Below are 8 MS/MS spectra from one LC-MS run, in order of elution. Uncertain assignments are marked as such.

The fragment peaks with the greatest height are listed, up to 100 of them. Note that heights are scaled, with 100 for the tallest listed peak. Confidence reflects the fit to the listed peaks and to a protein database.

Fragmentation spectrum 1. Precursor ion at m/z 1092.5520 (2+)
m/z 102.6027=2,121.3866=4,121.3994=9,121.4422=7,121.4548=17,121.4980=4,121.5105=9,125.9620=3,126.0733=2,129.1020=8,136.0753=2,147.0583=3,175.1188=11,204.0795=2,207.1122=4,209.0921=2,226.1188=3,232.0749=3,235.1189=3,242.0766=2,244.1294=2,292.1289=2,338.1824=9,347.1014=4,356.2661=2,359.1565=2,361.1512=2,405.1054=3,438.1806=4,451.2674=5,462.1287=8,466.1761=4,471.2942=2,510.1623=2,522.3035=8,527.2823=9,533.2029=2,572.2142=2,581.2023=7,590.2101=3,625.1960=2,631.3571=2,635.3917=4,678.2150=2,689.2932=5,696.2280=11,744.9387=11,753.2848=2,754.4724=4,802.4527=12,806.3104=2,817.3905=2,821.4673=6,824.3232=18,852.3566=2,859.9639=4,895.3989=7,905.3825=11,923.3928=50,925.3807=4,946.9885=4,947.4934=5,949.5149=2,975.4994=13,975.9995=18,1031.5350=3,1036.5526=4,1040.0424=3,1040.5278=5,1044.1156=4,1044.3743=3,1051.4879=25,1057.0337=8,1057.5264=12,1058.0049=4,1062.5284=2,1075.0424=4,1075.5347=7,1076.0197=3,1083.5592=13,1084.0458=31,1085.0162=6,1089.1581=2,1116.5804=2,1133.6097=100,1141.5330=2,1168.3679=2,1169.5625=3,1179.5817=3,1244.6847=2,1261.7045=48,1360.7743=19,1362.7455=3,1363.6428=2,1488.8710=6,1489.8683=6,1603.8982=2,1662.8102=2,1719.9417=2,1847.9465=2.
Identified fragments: 1133.6097 = y(9), 923.3928 = b(8), 1261.7045 = y(10), 1084.0458 = parent-NH3++, 1051.4879 = b(9), 1360.7743 = y(11), 824.3232 = b(7), 975.9995 = y(16)++ 13C, 975.4994 = y(16)++, 802.4527 = y(13)++, 1057.5264 = y(17)++ 13C, 696.2280 = b(6), 905.3825 = b(8)-H2O, 744.9387 = y(12)++, 175.1188 = y(1), 338.1824 = y(2), 462.1287 = int GC[+71.0371]DD, 522.3035 = y(4), 1057.0337 = y(17)++, 895.3989 = a(8), 581.2023 = b(5), 821.4673 = y(6), 1489.8683 = y(12) 13C, 1488.8710 = y(12), 947.4934 = y(15)++ 13C, 451.2674 = y(3), 635.3917 = y(5), 1036.5526 = y(8), 438.1806 = a(4), 946.9885 = y(15)++, 207.1122 = a(2), 466.1761 = b(4), 347.1014 = int GC[+71.0371]D, 859.9639 = y(14)++, 232.0749 = int GC[+71.0371], 405.1054 = int C[+71.0371]DD, 1603.8982 = y(13), 631.3571 = y(10)++, 533.2029 = int C[+71.0371]DDK, 204.0795 = int GC[+71.0371]-CO, 1116.5804 = y(9)-NH3, 1363.6428 = b(12), 359.1565 = int DDK, 806.3104 = b(7)-H2O, 356.2661 = int KVK, 136.0753 = imm Y, 244.1294 = int DK, 678.2150 = b(6)-H2O, 510.1623 = int YGC[+71.0371]D, 1244.6847 = y(10)-NH3, 292.1289 = b(3), 471.2942 = int DKVK
Candidate: AYGC[+71.0371]DDKVKPSQWLAIYR - highly likely, 90%
Chemical formula: C99H150N26O28S
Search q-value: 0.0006
Residues whose order the peaks leave open: S11-Q12

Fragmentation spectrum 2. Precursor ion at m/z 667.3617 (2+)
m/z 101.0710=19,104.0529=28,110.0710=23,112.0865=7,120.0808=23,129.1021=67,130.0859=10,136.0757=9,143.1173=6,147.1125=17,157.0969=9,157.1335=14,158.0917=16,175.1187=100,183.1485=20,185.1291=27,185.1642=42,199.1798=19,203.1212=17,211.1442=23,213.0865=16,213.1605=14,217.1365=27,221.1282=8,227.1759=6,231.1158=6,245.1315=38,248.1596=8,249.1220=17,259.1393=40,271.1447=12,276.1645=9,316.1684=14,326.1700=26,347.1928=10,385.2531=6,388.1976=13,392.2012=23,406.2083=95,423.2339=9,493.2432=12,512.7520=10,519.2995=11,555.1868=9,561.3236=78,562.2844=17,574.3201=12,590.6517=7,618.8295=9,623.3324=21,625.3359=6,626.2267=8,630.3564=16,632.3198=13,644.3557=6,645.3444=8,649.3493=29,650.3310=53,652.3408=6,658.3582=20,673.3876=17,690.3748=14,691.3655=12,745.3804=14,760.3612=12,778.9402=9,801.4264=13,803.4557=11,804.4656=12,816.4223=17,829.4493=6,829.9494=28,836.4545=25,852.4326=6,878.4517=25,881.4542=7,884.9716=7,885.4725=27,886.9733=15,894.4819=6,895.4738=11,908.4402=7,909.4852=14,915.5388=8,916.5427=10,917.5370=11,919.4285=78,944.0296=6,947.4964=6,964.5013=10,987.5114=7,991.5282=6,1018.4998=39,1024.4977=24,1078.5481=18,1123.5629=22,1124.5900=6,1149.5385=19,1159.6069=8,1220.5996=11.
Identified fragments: 129.1021 = a(2), 836.4545 = y(7), 658.3582 = parent-H2O++, 101.0710 = imm Q, 1078.5481 = y(9), 147.1125 = y(1), 673.3876 = y(6), 574.3201 = y(5), 347.1928 = y(3), 964.5013 = y(8), 130.0859 = y(1)-NH3, 136.0757 = imm Y, 157.0969 = b(2), 1159.6069 = y(10)-H2O, 987.5114 = b(9), 947.4964 = y(8)-NH3
Candidate: VGVNQYVNLAEK - highly likely, 90%
Chemical formula: C59H96N16O19
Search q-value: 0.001
Residues whose order the peaks leave open: V1-G2, N8-L9, A10-E11

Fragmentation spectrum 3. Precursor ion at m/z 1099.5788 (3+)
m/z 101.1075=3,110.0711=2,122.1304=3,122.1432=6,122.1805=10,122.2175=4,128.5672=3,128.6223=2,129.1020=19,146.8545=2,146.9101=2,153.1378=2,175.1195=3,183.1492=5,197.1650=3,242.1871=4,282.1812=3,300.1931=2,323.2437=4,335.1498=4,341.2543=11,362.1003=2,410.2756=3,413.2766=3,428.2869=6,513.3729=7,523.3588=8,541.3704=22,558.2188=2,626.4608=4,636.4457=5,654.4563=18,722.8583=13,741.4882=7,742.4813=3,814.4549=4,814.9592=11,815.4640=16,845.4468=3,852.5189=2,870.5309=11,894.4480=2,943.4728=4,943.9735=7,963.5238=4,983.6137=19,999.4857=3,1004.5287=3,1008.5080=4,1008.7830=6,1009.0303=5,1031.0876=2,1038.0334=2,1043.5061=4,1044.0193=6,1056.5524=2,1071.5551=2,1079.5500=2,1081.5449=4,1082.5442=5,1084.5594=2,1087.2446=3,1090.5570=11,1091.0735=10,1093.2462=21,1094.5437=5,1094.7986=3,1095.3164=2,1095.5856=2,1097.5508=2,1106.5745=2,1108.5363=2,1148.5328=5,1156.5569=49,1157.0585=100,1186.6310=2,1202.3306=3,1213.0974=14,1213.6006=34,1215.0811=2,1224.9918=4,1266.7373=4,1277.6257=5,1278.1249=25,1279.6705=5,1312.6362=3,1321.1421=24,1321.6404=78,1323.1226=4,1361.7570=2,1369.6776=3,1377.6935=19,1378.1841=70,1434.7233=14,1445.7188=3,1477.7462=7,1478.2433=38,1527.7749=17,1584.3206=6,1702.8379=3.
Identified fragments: 1157.0585 = y(21)++ 13C, 1321.6404 = y(24)++ 13C, 1378.1841 = y(25)++ 13C, 1156.5569 = y(21)++, 1478.2433 = y(27)++ 13C, 1213.6006 = y(11)-H2O, 1278.1249 = y(23)++ 13C, 1321.1421 = y(24)++, 541.3704 = b(5), 1093.2462 = parent-NH3+++, 1377.6935 = y(25)++, 983.6137 = b(9), 654.4563 = b(6), 1213.0974 = y(22)++, 722.8583 = y(13)++, 870.5309 = b(8), 341.2543 = b(3), 523.3588 = b(5)-H2O, 1477.7462 = y(27)++, 943.9735 = y(17)++ 13C, 741.4882 = b(7), 513.3729 = a(5), 428.2869 = b(4), 1277.6257 = y(23)++, 636.4457 = b(6)-H2O, 626.4608 = a(6), 943.4728 = y(17)++, 323.2437 = b(3)-H2O, 335.1498 = y(3), 242.1871 = b(2), 1043.5061 = y(19)++, 1312.6362 = y(24)-NH3++, 413.2766 = int LVSI, 282.1812 = int LVS-H2O, 175.1195 = y(1), 410.2756 = b(4)-H2O, 101.1075 = a(1), 999.4857 = y(18)-NH3++, 852.5189 = b(8)-H2O, 300.1931 = int LVS
Candidate: KLVSIISELPEAEVQVDVNQRNQAAVECGR isolated at M+2 - highly likely, 85%; anything else - less likely, 15%
Chemical formula: C139H236N42O48S
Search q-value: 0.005
Residues whose order the peaks leave open: K1-L2, P10-E11, A12-E13, V14-D17, V18-E27, C28-G29

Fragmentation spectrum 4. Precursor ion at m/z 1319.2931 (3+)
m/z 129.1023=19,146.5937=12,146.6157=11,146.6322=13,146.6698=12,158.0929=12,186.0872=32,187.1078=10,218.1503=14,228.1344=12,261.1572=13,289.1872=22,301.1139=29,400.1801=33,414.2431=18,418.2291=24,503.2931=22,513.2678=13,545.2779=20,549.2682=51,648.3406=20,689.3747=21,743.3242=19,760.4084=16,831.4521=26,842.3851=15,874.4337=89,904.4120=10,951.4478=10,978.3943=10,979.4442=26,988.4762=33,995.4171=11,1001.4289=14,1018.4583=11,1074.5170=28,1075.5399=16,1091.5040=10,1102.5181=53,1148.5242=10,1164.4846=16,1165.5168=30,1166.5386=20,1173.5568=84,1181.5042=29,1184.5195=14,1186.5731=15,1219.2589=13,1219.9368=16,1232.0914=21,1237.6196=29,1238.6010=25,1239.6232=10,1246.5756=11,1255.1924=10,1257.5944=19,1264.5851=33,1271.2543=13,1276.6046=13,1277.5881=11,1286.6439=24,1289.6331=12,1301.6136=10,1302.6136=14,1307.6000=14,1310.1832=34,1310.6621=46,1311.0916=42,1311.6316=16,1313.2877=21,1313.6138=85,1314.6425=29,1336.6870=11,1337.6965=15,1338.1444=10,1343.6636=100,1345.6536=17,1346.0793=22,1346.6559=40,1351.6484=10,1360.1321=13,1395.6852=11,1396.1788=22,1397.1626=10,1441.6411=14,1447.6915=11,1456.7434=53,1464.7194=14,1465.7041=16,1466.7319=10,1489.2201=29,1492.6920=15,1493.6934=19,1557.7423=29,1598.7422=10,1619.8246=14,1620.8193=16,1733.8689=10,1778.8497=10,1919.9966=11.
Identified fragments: 1313.6138 = parent-NH3+++, 1346.6559 = y(24)++, 400.1801 = b(4), 1264.5851 = b(11), 186.0872 = b(2), 1165.5168 = b(10), 1237.6196 = y(10), 1489.2201 = y(26)++, 1557.7423 = y(27)++, 301.1139 = b(3), 979.4442 = b(9), 831.4521 = y(7), 503.2931 = y(4), 1396.1788 = y(25)++, 1313.2877 = parent-H2O+++, 689.3747 = y(5), 1232.0914 = y(21)++, 129.1023 = y(1)-H2O, 1493.6934 = b(14), 743.3242 = b(7), 1257.5944 = y(33)+++, 760.4084 = y(6), 842.3851 = b(8), 1337.6965 = y(11) 13C, 1464.7194 = y(13), 1441.6411 = b(26)++, 1360.1321 = b(25)++, 1219.2589 = y(32)+++, 261.1572 = y(2), 513.2678 = b(5), 158.0929 = a(2), 1289.6331 = y(22)++, 228.1344 = int GAV, 1336.6870 = y(11), 1246.5756 = b(22)++, 1447.6915 = y(13)-NH3, 1778.8497 = y(31)++, 1598.7422 = b(29)++
Candidate: NADVLDDVHWVGGN[+0.9840]PWNKETNEGAVYGWAAWNKNK - about even, 45%; NADVLDDVHWVGGNPWN[+0.9840]KETNEGAVYGWAAWNKNK - less likely, 30%; NADVLDDVHWVGGNPWNKETN[+0.9840]EGAVYGWAAWNKNK - less likely, 20%

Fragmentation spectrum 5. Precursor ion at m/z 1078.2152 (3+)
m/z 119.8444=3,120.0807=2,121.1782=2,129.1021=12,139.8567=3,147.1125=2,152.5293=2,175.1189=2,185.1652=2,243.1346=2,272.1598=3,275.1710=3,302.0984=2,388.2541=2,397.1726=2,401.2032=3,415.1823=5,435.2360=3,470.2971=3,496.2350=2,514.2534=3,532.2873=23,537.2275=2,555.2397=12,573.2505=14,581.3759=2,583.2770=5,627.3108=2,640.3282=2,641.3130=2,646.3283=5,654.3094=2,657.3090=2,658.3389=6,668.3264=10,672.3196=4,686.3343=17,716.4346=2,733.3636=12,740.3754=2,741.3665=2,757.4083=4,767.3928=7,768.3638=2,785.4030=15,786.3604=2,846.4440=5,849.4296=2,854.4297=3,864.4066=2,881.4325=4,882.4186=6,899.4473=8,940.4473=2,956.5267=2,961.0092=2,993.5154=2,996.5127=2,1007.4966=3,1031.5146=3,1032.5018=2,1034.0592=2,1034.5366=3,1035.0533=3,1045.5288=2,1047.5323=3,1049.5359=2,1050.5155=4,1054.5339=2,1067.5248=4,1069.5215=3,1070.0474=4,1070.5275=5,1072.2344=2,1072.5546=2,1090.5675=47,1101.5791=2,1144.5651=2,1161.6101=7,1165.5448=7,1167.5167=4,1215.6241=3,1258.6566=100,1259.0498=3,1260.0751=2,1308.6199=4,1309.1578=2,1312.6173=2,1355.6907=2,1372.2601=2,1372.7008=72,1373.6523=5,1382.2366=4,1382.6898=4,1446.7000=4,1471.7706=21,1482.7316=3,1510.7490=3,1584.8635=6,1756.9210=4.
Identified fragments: -
Candidate: unknown

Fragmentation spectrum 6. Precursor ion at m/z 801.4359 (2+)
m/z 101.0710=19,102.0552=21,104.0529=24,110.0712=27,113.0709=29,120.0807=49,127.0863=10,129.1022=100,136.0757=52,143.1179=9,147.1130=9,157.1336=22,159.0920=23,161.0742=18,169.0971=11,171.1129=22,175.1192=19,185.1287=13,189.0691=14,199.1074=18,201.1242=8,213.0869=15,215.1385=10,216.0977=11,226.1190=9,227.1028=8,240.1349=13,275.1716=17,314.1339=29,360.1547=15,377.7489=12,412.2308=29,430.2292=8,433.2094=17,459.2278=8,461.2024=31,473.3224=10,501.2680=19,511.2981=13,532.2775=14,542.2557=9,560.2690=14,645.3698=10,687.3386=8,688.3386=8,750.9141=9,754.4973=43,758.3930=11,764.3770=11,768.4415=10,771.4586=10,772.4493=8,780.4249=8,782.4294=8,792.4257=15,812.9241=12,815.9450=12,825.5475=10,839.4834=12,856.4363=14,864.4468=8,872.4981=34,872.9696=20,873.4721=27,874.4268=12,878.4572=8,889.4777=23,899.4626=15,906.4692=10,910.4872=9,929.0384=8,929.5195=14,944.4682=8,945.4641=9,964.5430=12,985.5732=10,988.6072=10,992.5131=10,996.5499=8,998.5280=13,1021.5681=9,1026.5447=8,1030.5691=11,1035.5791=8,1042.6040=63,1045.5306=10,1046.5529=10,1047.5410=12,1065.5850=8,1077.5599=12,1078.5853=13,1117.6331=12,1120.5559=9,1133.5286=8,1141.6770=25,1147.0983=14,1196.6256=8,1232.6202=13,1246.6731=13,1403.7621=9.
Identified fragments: 129.1022 = y(1)-H2O, 1042.6040 = y(10), 120.0807 = imm F, 872.4981 = y(8), 461.2024 = b(4), 314.1339 = b(3), 412.2308 = y(4), 110.0712 = imm H, 1141.6770 = y(11), 171.1129 = a(2), 199.1074 = b(2), 275.1716 = y(3), 433.2094 = a(4), 360.1547 = int PDF, 792.4257 = parent-H2O++, 560.2690 = b(5), 532.2775 = a(5), 511.2981 = y(5), 985.5732 = y(9), 771.4586 = y(7), 147.1130 = y(1), 750.9141 = y(14)++, 1403.7621 = y(13), 542.2557 = b(5)-H2O
Candidate: TPDFVGLTFLVHAGK - almost certain, 99%
Chemical formula: C76H116N18O20
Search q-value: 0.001
Residues whose order the peaks leave open: F9-L10, A13-G14

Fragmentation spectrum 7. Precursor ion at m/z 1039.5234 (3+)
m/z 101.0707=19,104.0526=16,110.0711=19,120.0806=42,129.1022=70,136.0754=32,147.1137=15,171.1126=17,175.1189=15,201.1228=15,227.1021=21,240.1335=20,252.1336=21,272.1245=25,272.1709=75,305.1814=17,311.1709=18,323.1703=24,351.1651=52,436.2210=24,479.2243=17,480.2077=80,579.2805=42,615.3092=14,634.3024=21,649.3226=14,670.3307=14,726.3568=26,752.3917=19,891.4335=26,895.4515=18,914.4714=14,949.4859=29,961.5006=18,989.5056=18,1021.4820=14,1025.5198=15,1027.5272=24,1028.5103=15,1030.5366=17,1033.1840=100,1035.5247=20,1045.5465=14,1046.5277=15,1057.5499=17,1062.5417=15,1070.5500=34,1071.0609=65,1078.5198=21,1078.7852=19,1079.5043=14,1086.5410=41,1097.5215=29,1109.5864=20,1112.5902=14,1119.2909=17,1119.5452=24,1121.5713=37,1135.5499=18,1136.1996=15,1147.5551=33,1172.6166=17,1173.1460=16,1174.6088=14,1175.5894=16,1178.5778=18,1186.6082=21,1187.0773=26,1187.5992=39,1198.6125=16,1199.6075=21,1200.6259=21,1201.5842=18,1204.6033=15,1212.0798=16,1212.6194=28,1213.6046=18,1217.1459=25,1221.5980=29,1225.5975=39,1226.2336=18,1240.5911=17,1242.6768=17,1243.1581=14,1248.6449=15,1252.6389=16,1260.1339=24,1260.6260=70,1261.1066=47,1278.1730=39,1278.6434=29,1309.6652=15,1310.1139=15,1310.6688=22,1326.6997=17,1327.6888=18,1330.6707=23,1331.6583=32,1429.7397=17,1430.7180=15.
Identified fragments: 1033.1840 = parent-NH3+++, 480.2077 = b(5)-NH3, 129.1022 = y(1)-H2O, 1260.6260 = y(24)++ 13C, 1071.0609 = y(21)++ 13C, 351.1651 = b(4)-NH3, 120.0806 = imm F, 579.2805 = b(6)-NH3, 1086.5410 = y(10), 1070.5500 = y(21)++, 1331.6583 = b(26)-NH3++, 949.4859 = y(9), 726.3568 = b(7)-NH3, 272.1245 = int AAE, 436.2210 = y(4), 1260.1339 = y(24)++, 1330.6707 = y(12), 1199.6075 = y(11), 1186.6082 = y(23)++, 240.1335 = int PAA, 110.0711 = imm H, 101.0707 = a(1), 311.1709 = int PAAA, 479.2243 = b(5)-H2O, 305.1814 = y(3), 1429.7397 = y(13), 104.0526 = imm M, 1309.6652 = y(25)++, 147.1137 = y(1), 201.1228 = y(2)-NH3
Candidate: QPAAEVFMTPAAAALSEVMLHNSVNVMSAK isolated at M+2 - highly likely, 85%; anything else - less likely, 15%
Chemical formula: C135H220N36O42S3
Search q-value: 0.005
Residues whose order the peaks leave open: Q1-E5, M8-T9, P10-E17, N22-V26, S28-A29

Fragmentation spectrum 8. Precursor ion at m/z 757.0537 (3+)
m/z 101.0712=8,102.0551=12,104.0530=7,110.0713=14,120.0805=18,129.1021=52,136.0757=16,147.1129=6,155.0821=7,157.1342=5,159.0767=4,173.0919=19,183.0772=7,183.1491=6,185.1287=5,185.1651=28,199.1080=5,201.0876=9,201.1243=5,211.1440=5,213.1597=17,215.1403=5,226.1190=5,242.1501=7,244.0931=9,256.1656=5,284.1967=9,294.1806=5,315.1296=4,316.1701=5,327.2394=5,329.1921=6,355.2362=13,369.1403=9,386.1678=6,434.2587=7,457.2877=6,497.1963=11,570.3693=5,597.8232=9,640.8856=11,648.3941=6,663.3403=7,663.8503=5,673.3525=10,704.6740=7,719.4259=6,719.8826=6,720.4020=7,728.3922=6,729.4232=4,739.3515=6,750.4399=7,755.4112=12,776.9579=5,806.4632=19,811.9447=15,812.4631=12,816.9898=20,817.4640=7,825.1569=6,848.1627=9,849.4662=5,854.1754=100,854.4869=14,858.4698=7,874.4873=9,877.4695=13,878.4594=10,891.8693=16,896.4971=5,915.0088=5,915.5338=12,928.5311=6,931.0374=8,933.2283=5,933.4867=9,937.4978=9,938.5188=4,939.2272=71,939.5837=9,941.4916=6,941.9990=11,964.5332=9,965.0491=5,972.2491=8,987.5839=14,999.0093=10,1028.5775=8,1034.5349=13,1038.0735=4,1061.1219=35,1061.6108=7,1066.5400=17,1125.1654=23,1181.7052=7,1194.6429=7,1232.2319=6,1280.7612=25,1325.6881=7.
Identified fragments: 129.1021 = y(1)-H2O, 173.0919 = a(2), 806.4632 = y(8), 1066.5400 = y(10), 811.9447 = y(15)++, 877.4695 = y(16)++, 1034.5349 = y(19)++, 102.0551 = a(1), 755.4112 = y(14)++, 941.9990 = y(17)++ 13C, 497.1963 = b(5)-H2O, 999.0093 = y(18)++, 201.0876 = b(2), 937.4978 = y(9), 369.1403 = b(4)-H2O, 597.8232 = y(11)++, 101.0712 = imm Q, 104.0530 = imm M, 1325.6881 = y(12), 183.0772 = b(2)-H2O, 1194.6429 = y(11), 434.2587 = y(4), 663.3403 = y(12)++, 648.3941 = y(6), 941.4916 = y(17)++, 719.8826 = y(13)++, 386.1678 = int AADQ, 719.4259 = y(7), 147.1129 = y(1), 316.1701 = int MLA, 315.1296 = int ADQ
Candidate: EAADQMLALMKEMSATLSTVK isolated at M+1 - almost certain, 99%
Chemical formula: C95H166N24O33S3
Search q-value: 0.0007
Residues whose order the peaks leave open: E1-A2, T16-L17, S18-V20

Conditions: Sample origin: Akkermansia muciniphila ATCC BAA-835. Experimental condition: strain: MucT (ATCC BAA-835); material: cells; medium: basal medium; treatment: vehicle control; time: 21 h. Protease: trypsin. The instrument in this experiment was Orbitrap Exploris 480; ions were fragmented by HCD.